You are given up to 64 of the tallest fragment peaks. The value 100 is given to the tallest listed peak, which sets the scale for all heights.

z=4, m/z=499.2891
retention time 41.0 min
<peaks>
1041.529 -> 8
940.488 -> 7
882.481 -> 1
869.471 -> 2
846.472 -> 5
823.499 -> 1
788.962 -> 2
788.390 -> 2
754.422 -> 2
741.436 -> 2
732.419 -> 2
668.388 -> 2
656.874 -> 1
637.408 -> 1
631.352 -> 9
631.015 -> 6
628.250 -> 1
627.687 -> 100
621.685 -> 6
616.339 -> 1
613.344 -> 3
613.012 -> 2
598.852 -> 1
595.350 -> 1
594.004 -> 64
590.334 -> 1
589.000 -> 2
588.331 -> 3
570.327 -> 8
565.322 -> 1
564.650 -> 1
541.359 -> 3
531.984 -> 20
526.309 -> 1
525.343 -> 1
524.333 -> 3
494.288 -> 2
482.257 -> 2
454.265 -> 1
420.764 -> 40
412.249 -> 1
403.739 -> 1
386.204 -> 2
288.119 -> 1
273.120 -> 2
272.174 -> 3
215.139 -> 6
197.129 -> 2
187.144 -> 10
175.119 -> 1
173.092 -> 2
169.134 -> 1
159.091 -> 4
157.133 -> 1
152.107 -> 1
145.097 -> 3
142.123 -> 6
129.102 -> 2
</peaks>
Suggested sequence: ITADLQRQLDWLLRPR
Est. probability: 99%
Not ruled out: nothing close
Mods: none
Formula: C89H148N28O24
Monoisotopic mass: 1993.1221 Da
Precursor error: +2.6 ppm
Share of listed intensity explained: 77%
Protein: RNA helicase (Amuc_0808, B2UQA6)
Location: 1114-1129
Protein's organism: Akkermansia muciniphila
Measured neutral mass: 1993.127 Da
Interpreted peaks:
* 175.119 = y(1)
* 272.174 = y(2)
* 541.359 = y(4)
* 420.764 = y(6)^2+
* 598.852 = y(9)^2+
* 494.288 = y(11)^3+
* 531.984 = y(12)^3+
* 570.327 = y(13)^3+
* 594.004 = y(14)^3+
* 627.687 = y(15)^3+
* 215.139 = b(2)
* 524.333 = y(4)-17
* 823.499 = y(6)-17
* 412.249 = y(6)-17^2+
* 526.309 = y(8)-17^2+
* 590.334 = y(9)-17^2+
* 668.388 = y(10)-17^2+
* 732.419 = y(11)-17^2+
* 788.962 = y(12)-17^2+
* 846.472 = y(13)-17^2+
* 197.129 = b(2)-18
* 187.144 = a(2)
* 145.097 = int. TA-28
* 173.092 = int. TA
* 288.119 = int. TAD
* 159.091 = imm(W)

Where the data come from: The sample was taken from Akkermansia muciniphila ATCC BAA-835. Recorded for this sample: strain: MucT (ATCC BAA-835); material: cells; medium: basal medium; treatment: vehicle control; time: 12 h. The sample was digested using trypsin. These are HCD spectra acquired on Orbitrap Exploris 480.